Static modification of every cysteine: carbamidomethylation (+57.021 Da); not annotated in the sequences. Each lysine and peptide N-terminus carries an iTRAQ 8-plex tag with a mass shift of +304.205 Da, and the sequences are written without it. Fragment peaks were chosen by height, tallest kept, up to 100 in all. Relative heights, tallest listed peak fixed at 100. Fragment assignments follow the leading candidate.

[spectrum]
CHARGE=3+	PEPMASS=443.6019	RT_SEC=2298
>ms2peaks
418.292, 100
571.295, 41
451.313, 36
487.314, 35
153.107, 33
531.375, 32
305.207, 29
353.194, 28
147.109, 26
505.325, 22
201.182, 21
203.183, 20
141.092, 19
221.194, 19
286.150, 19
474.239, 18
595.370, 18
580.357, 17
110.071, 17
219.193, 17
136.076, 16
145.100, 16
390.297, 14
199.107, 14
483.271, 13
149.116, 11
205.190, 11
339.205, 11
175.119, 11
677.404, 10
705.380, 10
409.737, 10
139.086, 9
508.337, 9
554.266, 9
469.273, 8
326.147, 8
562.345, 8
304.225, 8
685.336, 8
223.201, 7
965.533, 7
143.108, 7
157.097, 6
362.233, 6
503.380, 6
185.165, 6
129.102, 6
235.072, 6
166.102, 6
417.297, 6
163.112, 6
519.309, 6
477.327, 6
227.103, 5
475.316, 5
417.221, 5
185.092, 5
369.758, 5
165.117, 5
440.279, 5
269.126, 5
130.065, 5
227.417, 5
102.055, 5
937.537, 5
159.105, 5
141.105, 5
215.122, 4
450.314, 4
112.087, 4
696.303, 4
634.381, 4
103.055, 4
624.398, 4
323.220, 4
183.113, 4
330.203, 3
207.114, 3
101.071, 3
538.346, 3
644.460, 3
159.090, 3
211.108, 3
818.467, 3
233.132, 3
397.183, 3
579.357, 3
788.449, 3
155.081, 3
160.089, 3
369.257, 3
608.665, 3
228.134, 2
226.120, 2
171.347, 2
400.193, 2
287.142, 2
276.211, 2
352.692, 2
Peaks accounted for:
y1 175.119
y3 417.221
y4 474.239
y5 571.295
y5^2 286.150
y6 685.336
b1 418.292
b2 531.375
b3 644.460
y3-NH3 400.193
y5-NH3 554.266
a1 390.297
a2 503.380
internal-NPG 269.126
internal-PGNQ 397.183
Q immonium 101.071
R-NH3 immonium 112.087
Potential peptides:
1) LLLNPGNQR (confidence 99%)
Modifications: only the fixed ones | Elemental formula: C51[13C]7H101N18[15N]O16 | Precursor mass error: -3.0 ppm | Explained intensity: 27% | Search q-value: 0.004 | Residues the ladder does not order: N7-Q8

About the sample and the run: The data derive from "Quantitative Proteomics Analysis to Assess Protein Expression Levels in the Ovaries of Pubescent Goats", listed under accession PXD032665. Sample species: Capra hircus. Conditions of this sample: strain: Anhui white goat; material: ovary; itraq mix: prepubertal and pubertal ovaries. The proteins had been digested by trypsin. Tandem mass spectra were obtained on Q Exactive HF.